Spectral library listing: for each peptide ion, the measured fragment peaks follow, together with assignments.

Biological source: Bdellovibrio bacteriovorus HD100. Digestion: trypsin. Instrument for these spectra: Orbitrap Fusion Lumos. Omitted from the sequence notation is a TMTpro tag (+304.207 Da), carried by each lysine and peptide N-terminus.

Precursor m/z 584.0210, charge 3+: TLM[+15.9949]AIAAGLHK
#1 216.097   3
#2 226.816   35
#3 226.832   15
#4 230.170   13
#5 233.180   6
#6 238.651   3
#7 294.191   3
#8 294.693   44 [y2^2+]
#9 298.085   3
#10 305.214   28 [tag ion]
#11 322.241   5
#12 323.224   15
#13 333.195   5
#14 333.694   37
#15 348.256   5
#16 369.212   15
#17 379.748   12 [y4^2+]
#18 388.288   23
#19 390.304   11
#20 406.262   14 [b1]
#21 415.265   10 [y5^2+]
#22 418.298   41
#23 420.242   7
#24 429.275   9
#25 450.782   9 [y6^2+]
#26 451.319   100 [y1]
#27 461.272   12
#28 507.231   12
#29 519.344   23 [b2]
#30 538.351   31
#31 549.338   20
#32 562.689   36 [precursor-CH4SO^3+]
#33 588.377   49 [y2]
#34 602.383   10 [b3-CH4SO]
#35 635.373   11
#36 652.394   22
#37 663.380   47
#38 673.420   32 [b4-CH4SO]
#39 736.419   9
#40 737.418   48 [b4]
#41 753.440   19
#42 758.484   17 [y4]
#43 762.963   10
#44 786.504   13 [b5-CH4SO]
#45 795.428   10
#46 829.522   13 [y5]
#47 857.545   10 [b6-CH4SO]
#48 860.504   15
#49 863.443   12
#50 864.443   18
#51 865.439   23
#52 882.457   14
#53 883.453   22
#54 900.556   17 [y6]
#55 928.577   5 [b7-CH4SO]
#56 977.655   4
#57 984.666   8
#58 985.598   10 [b8-CH4SO]
#59 992.569   6 [b7]
#60 997.551   4
#61 1005.680   10
#62 1009.692   7
#63 1012.698   10
#64 1049.596   8 [b8]
#65 1098.682   5 [b9-CH4SO]
#66 1128.658   16
#67 1375.849   4
#68 1474.592   3
How sure: 0.99

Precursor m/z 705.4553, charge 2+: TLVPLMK
#1 211.144   2 [internal PL]
#2 226.821   10
#3 230.169   9
#4 232.176   2
#5 233.179   3
#6 305.213   9 [tag ion]
#7 323.223   5
#8 362.235   3
#9 378.266   2 [a1]
#10 388.252   2
#11 388.287   4
#12 390.306   1
#13 404.282   1
#14 406.261   24 [b1]
#15 418.298   5
#16 451.319   26 [y1]
#17 475.319   2
#18 488.288   2
#19 491.350   6 [a2]
#20 501.333   7 [b2-H2O]
#21 518.347   2
#22 519.345   53 [b2]
#23 522.355   1
#24 531.382   3
#25 563.333   3
#26 582.358   17 [y2]
#27 590.418   15 [a3]
#28 618.413   71 [b3]
#29 631.361   5
#30 633.359   4
#31 637.377   4
#32 695.445   5 [y3]
#33 715.464   1 [b4]
#34 729.412   1
#35 747.969   2
#36 774.479   1 [y4-H2O]
#37 792.495   100 [y4]
#38 800.554   2 [a5]
#39 821.504   1
#40 828.549   7 [b5]
#41 843.454   1
#42 871.549   1
#43 891.563   10 [y5]
#44 959.588   6 [b6]
#45 1004.647   5 [y6]
#46 1105.699   2
#47 1177.723   1
#48 1180.737   3
#49 1247.767   1
#50 1248.769   12
#51 1250.765   10
#52 1251.775   11
#53 1252.779   11
#54 1253.782   12
#55 1254.784   14
How sure: 0.99